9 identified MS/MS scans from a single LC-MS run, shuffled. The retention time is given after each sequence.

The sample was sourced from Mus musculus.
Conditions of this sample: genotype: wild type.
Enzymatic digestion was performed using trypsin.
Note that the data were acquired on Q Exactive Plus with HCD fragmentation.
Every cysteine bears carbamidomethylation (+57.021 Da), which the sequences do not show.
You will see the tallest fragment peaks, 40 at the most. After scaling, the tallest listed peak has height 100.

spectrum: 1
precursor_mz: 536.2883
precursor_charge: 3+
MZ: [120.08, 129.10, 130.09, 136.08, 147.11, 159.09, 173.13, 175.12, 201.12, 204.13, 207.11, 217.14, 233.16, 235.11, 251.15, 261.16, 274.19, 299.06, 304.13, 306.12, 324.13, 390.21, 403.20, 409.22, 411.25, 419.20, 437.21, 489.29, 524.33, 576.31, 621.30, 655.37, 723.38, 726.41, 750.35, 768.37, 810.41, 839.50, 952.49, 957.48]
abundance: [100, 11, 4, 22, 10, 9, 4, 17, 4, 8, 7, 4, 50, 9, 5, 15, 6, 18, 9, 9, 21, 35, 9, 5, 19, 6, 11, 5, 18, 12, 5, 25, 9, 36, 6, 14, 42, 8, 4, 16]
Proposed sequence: EGHLPSFLAMIHVR
Estimated confidence: 99%
Annotation: 120.08 immonium F, 175.12 y1, 207.11 internal SF-CO, 233.16 internal FL-CO, 235.11 internal SF, 251.15 internal HL, 261.16 internal FL, 274.19 y2, 306.12 b3-H2O, 324.13 b3, 409.22 a4, 411.25 y3, 419.20 b4-H2O, 437.21 b4, 524.33 y4, 621.30 b6, 655.37 y5, 726.41 y6, 750.35 b7-H2O, 768.37 b7, 839.50 y7, 952.49 b9
Elution time: 131.3 minutes

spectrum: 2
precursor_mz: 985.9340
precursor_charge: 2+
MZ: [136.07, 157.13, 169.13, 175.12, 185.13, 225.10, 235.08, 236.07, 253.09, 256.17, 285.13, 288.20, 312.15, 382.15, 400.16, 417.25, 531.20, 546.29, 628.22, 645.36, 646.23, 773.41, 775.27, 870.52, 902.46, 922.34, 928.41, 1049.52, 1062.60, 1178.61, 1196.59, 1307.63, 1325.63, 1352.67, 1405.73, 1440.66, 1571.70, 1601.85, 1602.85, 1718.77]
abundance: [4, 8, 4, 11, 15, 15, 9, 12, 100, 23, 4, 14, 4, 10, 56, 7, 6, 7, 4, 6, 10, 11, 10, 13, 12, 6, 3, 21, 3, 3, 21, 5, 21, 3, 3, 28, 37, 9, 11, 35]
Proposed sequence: DHFMDEFFEQVEEIR
Estimated confidence: 99%
Annotation: 175.12 y1, 225.10 a2, 235.08 b2-H2O, 253.09 b2, 285.13 internal HF, 288.20 y2, 382.15 b3-H2O, 400.16 b3, 417.25 y3, 531.20 b4, 546.29 y4, 628.22 b5-H2O, 645.36 y5, 646.23 b5, 773.41 y6, 775.27 b6, 902.46 y7, 922.34 b7, 928.41 y14++, 1049.52 y8, 1196.59 y9, 1307.63 y10-H2O, 1325.63 y10, 1440.66 y11, 1571.70 y12, 1718.77 y13
Probable second peptide in the scan: AIAIPVDLDSQVNNLFLK, 2+, precursor 985.55. Ions: 185.13 b2, 256.17 b3, 1062.60 y9, 1405.73 y12, 1601.85 y14
Elution time: 157.2 minutes

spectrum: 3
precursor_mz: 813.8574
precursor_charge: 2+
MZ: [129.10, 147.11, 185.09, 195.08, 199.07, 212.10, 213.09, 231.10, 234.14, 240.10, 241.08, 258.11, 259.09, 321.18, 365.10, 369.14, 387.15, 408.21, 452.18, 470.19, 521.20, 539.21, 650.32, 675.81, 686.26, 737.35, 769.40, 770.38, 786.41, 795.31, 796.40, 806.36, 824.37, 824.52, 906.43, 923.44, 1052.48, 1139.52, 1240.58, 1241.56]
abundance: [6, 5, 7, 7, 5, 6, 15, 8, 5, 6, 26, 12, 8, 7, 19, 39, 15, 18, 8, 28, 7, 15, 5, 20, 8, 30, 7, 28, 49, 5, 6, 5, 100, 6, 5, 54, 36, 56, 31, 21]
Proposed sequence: EEQTSEVSSNQSSSK
Estimated confidence: 99%
Annotation: 129.10 y1-H2O, 147.11 y1, 231.10 a2, 234.14 y2, 240.10 internal EQ-H2O, 241.08 b2-H2O, 258.11 internal EQ, 259.09 b2, 321.18 y3, 369.14 b3-H2O, 387.15 b3, 408.21 y4, 470.19 b4-H2O, 675.81 y13-H2O++, 686.26 b6-H2O, 737.35 y7, 806.36 y8-H2O, 824.37 y8, 923.44 y9, 1052.48 y10, 1139.52 y11, 1240.58 y12
Elution time: 22.9 minutes

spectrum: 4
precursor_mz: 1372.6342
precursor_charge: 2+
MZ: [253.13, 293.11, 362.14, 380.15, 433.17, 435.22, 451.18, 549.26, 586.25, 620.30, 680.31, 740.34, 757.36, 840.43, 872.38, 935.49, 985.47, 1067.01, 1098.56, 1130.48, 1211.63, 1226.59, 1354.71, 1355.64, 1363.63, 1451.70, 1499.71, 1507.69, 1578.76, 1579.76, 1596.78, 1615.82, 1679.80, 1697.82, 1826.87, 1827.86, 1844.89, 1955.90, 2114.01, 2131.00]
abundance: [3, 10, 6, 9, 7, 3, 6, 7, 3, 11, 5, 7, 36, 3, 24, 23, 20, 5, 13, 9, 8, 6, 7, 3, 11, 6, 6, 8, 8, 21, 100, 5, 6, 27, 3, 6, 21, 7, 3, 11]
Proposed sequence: YESAYGTQFTPCQLLLDHANNSSK
Estimated confidence: 99%
Annotation: 293.11 b2, 362.14 b3-H2O, 380.15 b3, 433.17 b4-H2O, 435.22 y4, 451.18 b4, 549.26 y5, 620.30 y6, 740.34 y7-NH3, 757.36 y7, 840.43 y15-H2O++, 872.38 y8, 985.47 y9, 1098.56 y10, 1130.48 b10-H2O, 1211.63 y11, 1226.59 y22++, 1363.63 parent-H2O++, 1499.71 y13, 1578.76 y14-H2O, 1579.76 y14-NH3, 1596.78 y14, 1679.80 y15-H2O, 1697.82 y15, 1826.87 y16-H2O, 1827.86 y16-NH3, 1844.89 y16, 1955.90 y17-NH3, 2114.01 y19-NH3, 2131.00 y19
Elution time: 120.0 minutes

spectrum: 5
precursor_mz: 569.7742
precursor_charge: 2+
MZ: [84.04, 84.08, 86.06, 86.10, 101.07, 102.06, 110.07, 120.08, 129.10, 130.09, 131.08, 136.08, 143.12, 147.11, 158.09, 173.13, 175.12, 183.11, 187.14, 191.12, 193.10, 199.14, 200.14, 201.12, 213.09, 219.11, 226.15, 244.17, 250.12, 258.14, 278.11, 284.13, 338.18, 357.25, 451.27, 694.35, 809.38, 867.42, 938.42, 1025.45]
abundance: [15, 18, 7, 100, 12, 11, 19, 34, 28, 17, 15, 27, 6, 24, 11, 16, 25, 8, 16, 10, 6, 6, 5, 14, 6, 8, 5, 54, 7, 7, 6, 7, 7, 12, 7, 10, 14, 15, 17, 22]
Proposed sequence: LSEDNELYR
Estimated confidence: 99%
Annotation: 84.04 immonium E-H2O, 86.10 immonium L/I, 102.06 immonium E, 136.08 immonium Y, 158.09 y1-NH3, 173.13 a2, 175.12 y1, 183.11 b2-H2O, 201.12 b2, 338.18 y2, 451.27 y3, 694.35 y5, 809.38 y6, 938.42 y7, 1025.45 y8
Elution time: 51.9 minutes

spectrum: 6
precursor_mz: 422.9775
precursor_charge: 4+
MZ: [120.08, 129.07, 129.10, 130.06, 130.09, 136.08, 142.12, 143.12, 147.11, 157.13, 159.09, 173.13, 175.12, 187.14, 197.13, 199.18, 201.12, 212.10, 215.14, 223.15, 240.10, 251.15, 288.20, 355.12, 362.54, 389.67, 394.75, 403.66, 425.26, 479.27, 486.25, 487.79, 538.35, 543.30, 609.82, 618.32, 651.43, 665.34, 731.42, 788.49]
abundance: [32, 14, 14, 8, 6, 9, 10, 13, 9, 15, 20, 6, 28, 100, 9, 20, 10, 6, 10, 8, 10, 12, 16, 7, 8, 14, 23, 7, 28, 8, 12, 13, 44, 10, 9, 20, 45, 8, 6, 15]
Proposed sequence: TIQQDEWHLLHLR
Estimated confidence: 99%
Annotation: 159.09 immonium W, 175.12 y1, 187.14 a2, 197.13 b2-H2O, 215.14 b2, 223.15 internal HL-CO, 251.15 internal HL, 288.20 y2, 394.75 y6++, 425.26 y3, 479.27 y7-NH3++, 487.79 y7++, 538.35 y4, 543.30 y8-H2O++, 609.82 y9++, 651.43 y5, 665.34 y10-NH3++, 788.49 y6
Elution time: 106.8 minutes

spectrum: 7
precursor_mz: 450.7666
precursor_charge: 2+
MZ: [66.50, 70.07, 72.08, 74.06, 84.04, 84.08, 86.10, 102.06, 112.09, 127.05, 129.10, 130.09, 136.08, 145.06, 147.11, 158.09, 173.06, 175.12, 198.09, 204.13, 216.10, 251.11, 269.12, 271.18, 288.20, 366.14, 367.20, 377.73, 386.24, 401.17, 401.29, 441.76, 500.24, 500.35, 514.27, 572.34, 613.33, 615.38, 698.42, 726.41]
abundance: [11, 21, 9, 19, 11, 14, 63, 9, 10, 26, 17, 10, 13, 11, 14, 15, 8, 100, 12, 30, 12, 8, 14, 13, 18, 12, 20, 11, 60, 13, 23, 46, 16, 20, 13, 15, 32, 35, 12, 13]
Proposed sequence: ERDVILR
Estimated confidence: 99%
Annotation: 72.08 immonium V, 84.04 immonium E-H2O, 86.10 immonium L/I, 102.06 a1, 112.09 immonium R-NH3, 158.09 y1-NH3, 175.12 y1, 269.12 b2-NH3, 271.18 y2-NH3, 288.20 y2, 377.73 y6-NH3++, 386.24 y6++, 401.17 b3, 401.29 y3, 441.76 parent-H2O++, 500.24 b4, 500.35 y4, 613.33 b5, 615.38 y5, 698.42 a6, 726.41 b6
Elution time: 38.3 minutes

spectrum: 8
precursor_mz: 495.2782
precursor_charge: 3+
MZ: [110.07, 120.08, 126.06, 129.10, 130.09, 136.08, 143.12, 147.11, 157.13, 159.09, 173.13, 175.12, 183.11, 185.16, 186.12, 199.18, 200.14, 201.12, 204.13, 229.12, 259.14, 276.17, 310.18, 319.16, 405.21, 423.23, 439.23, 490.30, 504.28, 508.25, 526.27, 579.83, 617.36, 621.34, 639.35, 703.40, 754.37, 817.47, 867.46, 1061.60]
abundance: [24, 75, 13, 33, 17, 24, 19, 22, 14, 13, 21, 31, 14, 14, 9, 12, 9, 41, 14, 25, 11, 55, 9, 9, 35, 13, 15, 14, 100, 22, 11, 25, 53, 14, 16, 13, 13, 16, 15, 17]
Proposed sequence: LDPPPFSLIVETR
Estimated confidence: 99%
Annotation: 120.08 immonium F, 175.12 y1, 201.12 a2, 229.12 b2, 259.14 y2-NH3, 276.17 y2, 405.21 y3, 423.23 b4, 439.23 internal PPPF, 504.28 y4, 579.83 y10++, 617.36 y5, 639.35 internal PPPFSL, 754.37 b7, 867.46 b8, 1061.60 y9
Elution time: 141.2 minutes

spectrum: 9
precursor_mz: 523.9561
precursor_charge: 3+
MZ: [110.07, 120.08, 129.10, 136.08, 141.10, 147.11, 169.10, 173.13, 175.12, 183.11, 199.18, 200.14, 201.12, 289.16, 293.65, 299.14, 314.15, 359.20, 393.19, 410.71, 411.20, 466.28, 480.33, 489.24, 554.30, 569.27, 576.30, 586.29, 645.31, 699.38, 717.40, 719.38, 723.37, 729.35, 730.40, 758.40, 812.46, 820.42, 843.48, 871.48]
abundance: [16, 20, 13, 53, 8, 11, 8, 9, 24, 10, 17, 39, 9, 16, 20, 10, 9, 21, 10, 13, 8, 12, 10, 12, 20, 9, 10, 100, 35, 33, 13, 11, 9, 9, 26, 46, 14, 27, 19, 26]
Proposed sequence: RAGVTCIILPAENR
Estimated confidence: 99%
Annotation: 141.10 internal PA-CO, 169.10 internal PA, 173.13 internal VT-CO, 175.12 y1, 183.11 internal VT-H2O, 201.12 internal VT, 289.16 y2, 293.65 y5++, 314.15 b6-H2O++, 489.24 y4, 569.27 y5-NH3, 586.29 y5, 645.31 b6, 699.38 y6, 730.40 a7, 758.40 b7, 812.46 y7, 843.48 a8, 871.48 b8
Elution time: 79.0 minutes